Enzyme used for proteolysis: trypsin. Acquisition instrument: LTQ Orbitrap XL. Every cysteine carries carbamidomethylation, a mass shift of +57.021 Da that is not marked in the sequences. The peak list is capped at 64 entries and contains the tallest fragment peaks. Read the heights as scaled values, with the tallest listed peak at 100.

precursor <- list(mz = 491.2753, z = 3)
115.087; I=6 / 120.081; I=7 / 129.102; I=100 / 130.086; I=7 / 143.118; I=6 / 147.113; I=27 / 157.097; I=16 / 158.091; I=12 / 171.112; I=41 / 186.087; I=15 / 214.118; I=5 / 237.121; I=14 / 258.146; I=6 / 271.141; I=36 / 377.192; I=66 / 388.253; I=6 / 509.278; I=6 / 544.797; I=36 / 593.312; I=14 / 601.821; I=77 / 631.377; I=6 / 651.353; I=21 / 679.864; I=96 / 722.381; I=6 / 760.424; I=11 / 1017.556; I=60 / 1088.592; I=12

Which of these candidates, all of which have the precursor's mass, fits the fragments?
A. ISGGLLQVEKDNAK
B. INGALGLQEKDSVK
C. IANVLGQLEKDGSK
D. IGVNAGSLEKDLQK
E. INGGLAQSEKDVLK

IGVNAGSLEKDLQK (D). Tally of matched b and y ions: 3 for A, 2 for B, 2 for C, 12 for D and 4 for E.

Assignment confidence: very strong
Ion assignments:
147.113 → y1 +K
388.253 → y3 +LQ
631.377 → y5 +KD
760.424 → y6 +E
1017.556 → y9 +GSL
509.278 → y9++
1088.592 → y10 +A
544.797 → y10++
601.821 → y11++ +N
651.353 → y12++ +V
679.864 → y13++ +G
171.112 → b2 +IG
129.102 → y1-H2O
130.086 → y1-NH3
258.146 → y2-NH3
593.312 → y11-NH3++
143.118 → a2
157.097 → GV internal
158.091 → NA-CO internal
186.087 → NA internal
214.118 → VN internal
271.141 → GVN internal